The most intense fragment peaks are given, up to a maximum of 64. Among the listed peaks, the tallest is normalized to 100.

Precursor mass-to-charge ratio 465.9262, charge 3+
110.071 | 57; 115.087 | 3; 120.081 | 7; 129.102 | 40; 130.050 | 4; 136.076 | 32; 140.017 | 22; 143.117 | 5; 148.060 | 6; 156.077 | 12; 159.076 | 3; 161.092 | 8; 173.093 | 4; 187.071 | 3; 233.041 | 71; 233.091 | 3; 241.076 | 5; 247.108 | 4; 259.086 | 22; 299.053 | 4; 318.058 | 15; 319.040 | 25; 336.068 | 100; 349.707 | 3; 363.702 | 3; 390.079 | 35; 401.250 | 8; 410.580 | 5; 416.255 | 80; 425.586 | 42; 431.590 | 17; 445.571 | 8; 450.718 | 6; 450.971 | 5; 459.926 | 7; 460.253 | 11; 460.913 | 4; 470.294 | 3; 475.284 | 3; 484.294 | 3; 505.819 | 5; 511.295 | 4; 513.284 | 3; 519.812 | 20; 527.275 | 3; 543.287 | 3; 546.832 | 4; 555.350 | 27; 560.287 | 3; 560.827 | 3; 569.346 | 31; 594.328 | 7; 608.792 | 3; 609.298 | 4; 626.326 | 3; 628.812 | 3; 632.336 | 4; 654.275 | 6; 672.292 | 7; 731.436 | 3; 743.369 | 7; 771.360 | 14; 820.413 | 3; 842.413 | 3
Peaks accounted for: 259.086 y2 +HC; 363.702 b6++; 484.294 b8++ +KI; 519.812 b9++ +A; 569.346 b10++ +V; 241.076 y2-H2O; 475.284 b8-H2O++; 511.295 b9-NH3++; 560.827 b10-NH3++; 143.117 a2; 459.926 parent-H2O+++; 460.253 parent-NH3+++; 110.071 imm(H)
Suggested sequence: GIRRNEKIAVHC
Confidence: 0.90
Modifications: none
Chemical formula: C58H102N22O16S
Monoisotopic mass: 1394.7565 Da
Precursor error: +0.2 ppm
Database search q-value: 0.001
Species: Homo sapiens
Measured neutral mass: 1394.757 Da
Residues whose order the peaks leave open: G1-E6, K7-I8, H11-C12

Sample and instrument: Organisms in this study: Escherichia coli and Homo sapiens. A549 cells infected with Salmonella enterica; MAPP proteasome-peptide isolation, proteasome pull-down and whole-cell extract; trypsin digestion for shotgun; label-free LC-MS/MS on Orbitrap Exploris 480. Recorded for this sample: strain: A549; material: cells. Data were acquired on peptides that had not been treated with a protease. MS instrument: Orbitrap Exploris 480 | fragmentation: HCD.